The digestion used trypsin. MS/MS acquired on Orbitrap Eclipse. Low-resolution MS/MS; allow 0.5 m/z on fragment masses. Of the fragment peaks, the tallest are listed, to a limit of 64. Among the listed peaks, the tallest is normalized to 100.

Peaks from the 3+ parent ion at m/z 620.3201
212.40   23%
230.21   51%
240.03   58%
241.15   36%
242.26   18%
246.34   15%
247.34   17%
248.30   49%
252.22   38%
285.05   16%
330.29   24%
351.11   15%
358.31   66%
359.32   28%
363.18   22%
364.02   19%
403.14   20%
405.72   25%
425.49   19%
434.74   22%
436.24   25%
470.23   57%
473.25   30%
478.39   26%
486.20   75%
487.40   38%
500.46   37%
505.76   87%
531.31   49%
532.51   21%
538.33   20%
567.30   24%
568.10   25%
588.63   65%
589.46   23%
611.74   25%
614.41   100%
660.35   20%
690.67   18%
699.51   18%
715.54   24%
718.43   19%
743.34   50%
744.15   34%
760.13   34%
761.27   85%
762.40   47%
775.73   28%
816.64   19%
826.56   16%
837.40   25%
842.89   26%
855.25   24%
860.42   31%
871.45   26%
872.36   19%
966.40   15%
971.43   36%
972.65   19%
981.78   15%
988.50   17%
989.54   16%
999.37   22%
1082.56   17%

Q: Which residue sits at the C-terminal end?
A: The residue is arginine (R).

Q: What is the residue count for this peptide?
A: Number of residues: 13.

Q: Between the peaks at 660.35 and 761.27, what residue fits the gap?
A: A difference of 100.92 is observed; it matches threonine (T), residue mass 101.05.

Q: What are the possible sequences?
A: (+229.16)-QQQEQQVTEENLR
Certainty: near certain

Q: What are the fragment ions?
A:
- y4, 531.31
- y5, 660.35
- y6, 761.27
- y7, 860.42
- y8, 988.50
- b1, 358.31
- b2, 486.20
- b4, 743.34
- b5, 871.45
- b6, 999.37
- b6++, 500.46
- b12++, 842.89
- a1, 330.29
- y6 M+1, 762.40